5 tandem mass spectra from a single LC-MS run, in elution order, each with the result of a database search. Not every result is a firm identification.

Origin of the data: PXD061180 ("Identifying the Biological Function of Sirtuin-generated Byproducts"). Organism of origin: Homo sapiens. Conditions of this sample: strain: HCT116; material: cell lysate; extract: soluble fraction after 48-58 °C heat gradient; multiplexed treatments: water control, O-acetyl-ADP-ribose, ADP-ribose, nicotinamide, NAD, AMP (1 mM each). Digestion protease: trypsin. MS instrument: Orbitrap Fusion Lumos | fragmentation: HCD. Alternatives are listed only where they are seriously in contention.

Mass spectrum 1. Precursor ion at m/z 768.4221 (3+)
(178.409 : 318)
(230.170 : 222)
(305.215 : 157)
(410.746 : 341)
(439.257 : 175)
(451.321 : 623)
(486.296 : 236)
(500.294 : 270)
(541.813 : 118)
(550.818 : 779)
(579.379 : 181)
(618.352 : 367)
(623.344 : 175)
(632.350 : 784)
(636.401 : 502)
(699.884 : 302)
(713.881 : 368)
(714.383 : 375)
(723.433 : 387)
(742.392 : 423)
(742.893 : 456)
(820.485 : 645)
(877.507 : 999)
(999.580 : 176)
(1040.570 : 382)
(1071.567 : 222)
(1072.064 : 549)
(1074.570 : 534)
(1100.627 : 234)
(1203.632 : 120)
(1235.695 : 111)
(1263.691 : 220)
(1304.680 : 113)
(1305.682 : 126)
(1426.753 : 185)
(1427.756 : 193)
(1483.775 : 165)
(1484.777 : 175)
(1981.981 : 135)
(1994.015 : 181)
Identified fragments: [(451.321, "y1 +K[+304.2071]"), (723.433, "y5"), (820.485, "y6 +P"), (410.746, "y6++"), (877.507, "y7 +G"), (439.257, "y7++"), (1426.753, "b9"), (713.881, "b9++"), (1483.775, "b10 +G"), (742.392, "b10++"), (305.215, "whole tag"), (714.383, "b9++ 13C"), (742.893, "b10++ 13C"), (1427.756, "b9 13C"), (1484.777, "b10 13C")]
Top candidate: [+304.2071]-M[+15.9949]PRYAQLVM[+15.9949]GPAGSGK[+304.2071]
How sure: tentative
Precursor neutral mass: 2302.244 Da

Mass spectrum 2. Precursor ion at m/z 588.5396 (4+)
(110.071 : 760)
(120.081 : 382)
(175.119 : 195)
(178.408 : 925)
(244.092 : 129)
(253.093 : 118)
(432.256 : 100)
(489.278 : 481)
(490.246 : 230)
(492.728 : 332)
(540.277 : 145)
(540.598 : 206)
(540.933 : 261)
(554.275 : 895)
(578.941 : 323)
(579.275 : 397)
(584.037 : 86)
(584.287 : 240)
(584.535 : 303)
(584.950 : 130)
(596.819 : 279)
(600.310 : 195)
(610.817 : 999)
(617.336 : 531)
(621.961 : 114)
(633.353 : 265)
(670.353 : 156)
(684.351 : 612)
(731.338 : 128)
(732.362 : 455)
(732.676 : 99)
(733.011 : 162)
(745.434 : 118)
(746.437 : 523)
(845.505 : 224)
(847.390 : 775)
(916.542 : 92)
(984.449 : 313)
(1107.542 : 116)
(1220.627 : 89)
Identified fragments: [(175.119, "y1 +R"), (432.256, "y4 +GVT"), (489.278, "y5 +G"), (617.336, "y6 +Q"), (732.362, "y7 +D"), (847.390, "y8 +D"), (984.449, "y9 +H"), (492.728, "y9++"), (490.246, "b5++"), (1107.542, "b6 +Q"), (554.275, "b6++"), (1220.627, "b7 +L"), (610.817, "b7++"), (684.351, "b8++ +F"), (540.598, "b10+++ +HD"), (578.941, "b11+++ +D"), (600.310, "y6-NH3"), (584.037, "prec-H2O++++"), (584.287, "prec-NH3++++"), (244.092, "int. DQ"), (253.093, "int. HD"), (110.071, "imm(H)"), (120.081, "imm(F)"), (540.933, "b10+++ 13C"), (579.275, "b11+++ 13C"), (584.535, "prec-NH3++++ 13C")]
Top candidate: [+304.2071]-REEMEQLFHDDQGGVTR
How sure: confident
Molecular formula: C92[13C]7H156N28[15N]2O34S; Protein: Thyroid receptor-interacting protein 11 (TRIP11, Q15643); Precursor neutral mass: 2350.129 Da; Order not shown by the fragments: R1-E5, G14-T16

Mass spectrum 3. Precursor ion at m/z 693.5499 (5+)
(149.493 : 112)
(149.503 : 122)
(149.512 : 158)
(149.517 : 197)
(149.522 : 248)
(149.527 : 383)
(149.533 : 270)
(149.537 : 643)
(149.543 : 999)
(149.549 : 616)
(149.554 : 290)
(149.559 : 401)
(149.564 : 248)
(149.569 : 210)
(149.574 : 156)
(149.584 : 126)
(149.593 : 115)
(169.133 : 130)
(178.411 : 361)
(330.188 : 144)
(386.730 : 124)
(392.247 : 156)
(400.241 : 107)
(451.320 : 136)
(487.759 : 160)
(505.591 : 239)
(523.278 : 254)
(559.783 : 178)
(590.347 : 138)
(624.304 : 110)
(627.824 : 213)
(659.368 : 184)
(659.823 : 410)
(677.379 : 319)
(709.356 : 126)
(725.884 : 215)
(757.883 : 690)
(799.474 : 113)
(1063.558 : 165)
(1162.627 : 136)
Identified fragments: [(451.320, "y1 +K[+304.2071]"), (799.474, "y5"), (400.241, "y5++"), (559.783, "y8++ +GM[+15.9949]D"), (624.304, "y9++ +E"), (659.823, "y10++ +A"), (709.356, "y11++ +V"), (757.883, "y12++ +P"), (505.591, "y12+++"), (392.247, "b1 +[+304.2071]-S"), (590.347, "b3 +PT"), (677.379, "b4 +S"), (1063.558, "b8"), (1162.627, "b9 +V"), (627.824, "y10-CH4SO++"), (725.884, "y12-CH4SO++"), (659.368, "b4-H2O")]
Top candidate: [+304.2071]-SPTSLDSAVATQEAASEPVAEGM[+15.9949]DGGPHK[+304.2071]
How sure: fairly confident
Molecular formula: C133[13C]14H237N35[15N]4O54S; Protein: Lateral signaling target protein 2 homolog (ZFYVE28, Q9HCC9); Precursor neutral mass: 3462.713 Da; Order not shown by the fragments: P2-T3, L5-A8, A10-E17, G22-D24, G25-H28

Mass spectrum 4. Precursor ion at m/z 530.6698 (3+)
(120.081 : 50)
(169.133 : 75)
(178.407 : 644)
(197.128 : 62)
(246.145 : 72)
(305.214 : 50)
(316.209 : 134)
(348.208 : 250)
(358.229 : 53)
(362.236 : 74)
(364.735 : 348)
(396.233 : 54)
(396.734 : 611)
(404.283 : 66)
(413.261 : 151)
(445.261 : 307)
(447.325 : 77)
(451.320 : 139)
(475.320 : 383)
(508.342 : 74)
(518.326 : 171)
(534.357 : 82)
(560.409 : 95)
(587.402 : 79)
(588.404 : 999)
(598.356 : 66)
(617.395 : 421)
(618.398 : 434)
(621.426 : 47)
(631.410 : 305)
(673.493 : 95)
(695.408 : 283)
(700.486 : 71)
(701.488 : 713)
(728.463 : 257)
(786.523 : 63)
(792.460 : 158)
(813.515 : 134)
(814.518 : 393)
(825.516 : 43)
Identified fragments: [(451.320, "y1 +K[+304.2071]"), (598.356, "y2 +M[+15.9949]"), (695.408, "y3 +P"), (348.208, "y3++"), (792.460, "y4 +P"), (396.734, "y4++"), (445.261, "y5++ +P"), (362.236, "b1 +[+304.2071]-G"), (475.320, "b2 +L"), (588.404, "b3 +L"), (701.488, "b4 +L"), (534.357, "y2-CH4SO"), (631.410, "y3-CH4SO"), (316.209, "y3-CH4SO++"), (728.463, "y4-CH4SO"), (364.735, "y4-CH4SO++"), (825.516, "y5-CH4SO"), (413.261, "y5-CH4SO++"), (447.325, "a2"), (560.409, "a3"), (673.493, "a4"), (305.214, "whole tag")]
Top candidate: [+304.2071]-GLLLPPPM[+15.9949]K[+304.2071]
How sure: confident
Molecular formula: C62[13C]14H130N12[15N]4O17S; Protein: Eukaryotic translation initiation factor 5B (EIF5B, O60841); Precursor neutral mass: 1588.988 Da; Order not shown by the fragments: none

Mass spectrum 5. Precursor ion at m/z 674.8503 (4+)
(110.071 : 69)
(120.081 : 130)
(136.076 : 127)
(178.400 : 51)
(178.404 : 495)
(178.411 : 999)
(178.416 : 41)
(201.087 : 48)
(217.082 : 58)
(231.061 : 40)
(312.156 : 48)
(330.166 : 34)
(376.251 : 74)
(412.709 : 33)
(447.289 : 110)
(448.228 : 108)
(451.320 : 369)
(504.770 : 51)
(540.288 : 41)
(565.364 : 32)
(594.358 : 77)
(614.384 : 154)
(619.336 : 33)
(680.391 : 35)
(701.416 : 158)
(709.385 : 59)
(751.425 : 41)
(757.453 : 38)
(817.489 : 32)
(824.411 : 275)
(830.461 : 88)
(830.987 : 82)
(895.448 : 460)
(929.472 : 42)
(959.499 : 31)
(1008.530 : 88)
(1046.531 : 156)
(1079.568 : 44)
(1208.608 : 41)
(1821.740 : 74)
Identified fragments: [(451.320, "y1 +K[+304.2071]"), (614.384, "y2 +Y"), (701.416, "y3 +S"), (830.461, "y4 +E"), (959.499, "y5 +E"), (1046.531, "y6 +S"), (376.251, "b1 +[+304.2071]-A"), (447.289, "b2 +A"), (594.358, "b3 +F"), (709.385, "b4 +D"), (824.411, "b5 +D"), (895.448, "b6 +A"), (1008.530, "b7 +I"), (1079.568, "b8 +A"), (1208.608, "b9 +E"), (201.087, "int. AE"), (217.082, "int. DT"), (231.061, "int. DD"), (312.156, "int. LDT-H2O"), (330.166, "int. LDT"), (120.081, "imm(F)"), (136.076, "imm(Y)")]
Top candidate: [+304.2071]-AAFDDAIAELDTLSEESYK[+304.2071]
How sure: confident
Molecular formula: C107[13C]14H188N22[15N]4O42; Protein: 14-3-3 protein epsilon (YWHAE, P62258); Precursor neutral mass: 2695.372 Da; Order not shown by the fragments: L10-L13